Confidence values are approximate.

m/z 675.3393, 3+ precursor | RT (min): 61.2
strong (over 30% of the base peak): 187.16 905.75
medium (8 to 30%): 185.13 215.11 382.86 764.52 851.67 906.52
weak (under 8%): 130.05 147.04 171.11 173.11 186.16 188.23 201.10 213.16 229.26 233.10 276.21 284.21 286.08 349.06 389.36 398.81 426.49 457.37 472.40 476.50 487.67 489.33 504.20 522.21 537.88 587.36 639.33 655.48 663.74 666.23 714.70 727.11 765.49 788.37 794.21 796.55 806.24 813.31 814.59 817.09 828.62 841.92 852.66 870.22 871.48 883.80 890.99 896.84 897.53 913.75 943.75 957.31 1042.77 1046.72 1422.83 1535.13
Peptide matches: {"TLAGDRVTVEMSPYDLEK": 0.99}
Formula: C87H142N22O31S; Calculated mass: 2022.9932 Da; Precursor error: +1.4 ppm; Cleavages seen: 9 of 17; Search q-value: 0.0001; From protein: Translation initiation factor IF-1 (infA, A0A1S1P2X5); Residues: 47-64; Residues whose order the peaks leave open: T1-L2, G4-T8, P13-D15, E17-K18
Ions assigned:
905.75 → y16++
187.16 → a2+
215.11 → b2+
851.67 → y7+
764.52 → y6+
382.86 → y6++
1042.77 → b10+
765.49 → y6+ iso1
426.49 → y7++
870.22 → y15++
389.36 → y3+
913.75 → b9+
852.66 → y7+ iso1
457.37 → b9++
796.55 → b8-H2O+
587.36 → b11++
276.21 → y2+
522.21 → b10++
814.59 → b8+

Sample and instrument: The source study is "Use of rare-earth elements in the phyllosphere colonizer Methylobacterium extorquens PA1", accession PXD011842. This sample is of Methylorubrum extorquens PA1 origin. Conditions of this sample: strain: PA1; material: bacterial cells. The peptides come from proteins digested with trypsin. How were the spectra acquired? On Orbitrap Fusion, using HCD. MS2 resolution: low (0.5 m/z tolerance).